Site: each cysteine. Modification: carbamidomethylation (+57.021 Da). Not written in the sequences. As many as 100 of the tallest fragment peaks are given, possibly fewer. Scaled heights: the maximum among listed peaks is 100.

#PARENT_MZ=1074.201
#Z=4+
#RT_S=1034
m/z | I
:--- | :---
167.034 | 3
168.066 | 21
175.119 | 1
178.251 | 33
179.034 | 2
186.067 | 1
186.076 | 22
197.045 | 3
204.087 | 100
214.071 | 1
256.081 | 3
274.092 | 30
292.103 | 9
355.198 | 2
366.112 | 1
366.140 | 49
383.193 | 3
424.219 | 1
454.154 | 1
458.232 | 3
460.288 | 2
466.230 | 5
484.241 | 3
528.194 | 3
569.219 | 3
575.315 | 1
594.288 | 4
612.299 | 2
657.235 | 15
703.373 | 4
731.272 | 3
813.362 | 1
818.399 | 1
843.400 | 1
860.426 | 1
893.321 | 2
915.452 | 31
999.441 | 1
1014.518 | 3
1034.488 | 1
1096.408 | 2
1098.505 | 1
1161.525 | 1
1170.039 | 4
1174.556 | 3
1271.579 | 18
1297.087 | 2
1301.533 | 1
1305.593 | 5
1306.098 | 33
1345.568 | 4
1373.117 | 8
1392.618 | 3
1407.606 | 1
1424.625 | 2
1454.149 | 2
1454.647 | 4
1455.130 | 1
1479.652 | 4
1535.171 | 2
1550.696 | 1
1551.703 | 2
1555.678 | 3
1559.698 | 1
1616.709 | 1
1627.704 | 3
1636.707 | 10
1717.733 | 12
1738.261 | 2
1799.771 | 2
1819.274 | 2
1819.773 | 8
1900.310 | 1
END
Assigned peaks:
  175.119 y1 +R
  460.288 y4 +TAI
  575.315 y5 +D
  703.373 y6 +Q
  818.399 y7 +D
  915.452 y8 +P
  458.232 y8++
  1014.518 y9 +V
  1174.556 y10 +C
  1305.593 y11 +M
  1392.618 y12 +S
  1479.652 y13 +S
  1550.696 y14 +A
  860.426 b8
  1034.488 b10 +SS
  1424.625 b13 +MCV
  1636.707 b15 +PD
  843.400 b8-NH3
  1407.606 b13-NH3
  168.066 oxonium HexNAc-2H2O
  186.076 oxonium HexNAc-H2O
  204.087 oxonium HexNAc
  274.092 oxonium NeuAc-H2O
  292.103 oxonium NeuAc
  366.140 oxonium HexHexNAc
  528.194 oxonium Hex2HexNAc
  657.235 oxonium HexHexNAcNeuAc
  1170.039 Y0++
  1271.579 Y1++
  1373.117 Y2++
  1454.149 Y3++
  1535.171 Y4++
  1454.647 Y3++ M+1
  1551.703 y14 M+1
Best candidate: GLTFQQN[Glycan:HexNAc5Hex4NeuAc1]ASSMCVPDQDTAIR
Reliability: 90%
Modifications: an N-glycan of composition HexNAc5Hex4NeuAc1 on N7
Elemental formula: C171H277N35O88S2
Calculated mass: 4292.7718 Da
Bond coverage: 12 of 20
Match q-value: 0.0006

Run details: Sample: Homo sapiens. The protein sample was treated with trypsin for digestion. The spectra come from Orbitrap Fusion Lumos, and fragmentation was by HCD.